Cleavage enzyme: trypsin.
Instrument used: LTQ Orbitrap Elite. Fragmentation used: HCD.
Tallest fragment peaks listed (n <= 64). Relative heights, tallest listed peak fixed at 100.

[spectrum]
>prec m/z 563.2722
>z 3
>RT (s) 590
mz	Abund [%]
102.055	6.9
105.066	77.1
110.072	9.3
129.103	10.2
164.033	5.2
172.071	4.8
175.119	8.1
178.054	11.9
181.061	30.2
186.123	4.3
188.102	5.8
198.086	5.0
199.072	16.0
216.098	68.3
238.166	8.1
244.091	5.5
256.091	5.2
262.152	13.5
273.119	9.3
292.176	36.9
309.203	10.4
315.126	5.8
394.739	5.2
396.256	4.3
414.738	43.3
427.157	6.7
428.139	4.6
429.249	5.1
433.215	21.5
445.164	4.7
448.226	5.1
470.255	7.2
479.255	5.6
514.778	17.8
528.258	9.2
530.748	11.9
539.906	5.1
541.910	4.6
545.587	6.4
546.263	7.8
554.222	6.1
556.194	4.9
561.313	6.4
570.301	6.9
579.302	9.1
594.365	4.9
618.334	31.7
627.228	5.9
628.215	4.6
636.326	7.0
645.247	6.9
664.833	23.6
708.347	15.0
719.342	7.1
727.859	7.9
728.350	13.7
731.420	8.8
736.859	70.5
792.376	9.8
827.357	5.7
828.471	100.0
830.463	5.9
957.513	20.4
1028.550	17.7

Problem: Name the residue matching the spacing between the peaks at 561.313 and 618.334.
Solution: The observed gap, 57.021, agrees with the residue mass of glycine (G), 57.021.

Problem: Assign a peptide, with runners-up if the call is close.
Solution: SQGSGNEAEPLGKGNSR
Probability: 99%

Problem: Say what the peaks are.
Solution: 175.12 -> y1, 262.15 -> y2, 433.22 -> y4, 561.31 -> y5, 618.33 -> y6, 731.42 -> y7, 828.47 -> y8, 414.74 -> y8++, 957.51 -> y9, 1028.55 -> y10, 514.78 -> y10++, 579.30 -> y11++, 636.33 -> y12++, 664.83 -> y13++, 708.35 -> y14++, 736.86 -> y15++, 216.10 -> b2, 273.12 -> b3, 470.26 -> y9-H2O++, 570.30 -> y11-H2O++, 727.86 -> y15-H2O++, 728.35 -> y15-NH3++, 792.38 -> y16-NH3++, 198.09 -> b2-H2O, 199.07 -> b2-NH3, 256.09 -> b3-NH3, 188.10 -> a2, 172.07 -> GN internal, 186.12 -> GK internal, 244.09 -> NE internal, 102.06 -> imm(E)

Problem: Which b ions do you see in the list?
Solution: b2 and b3.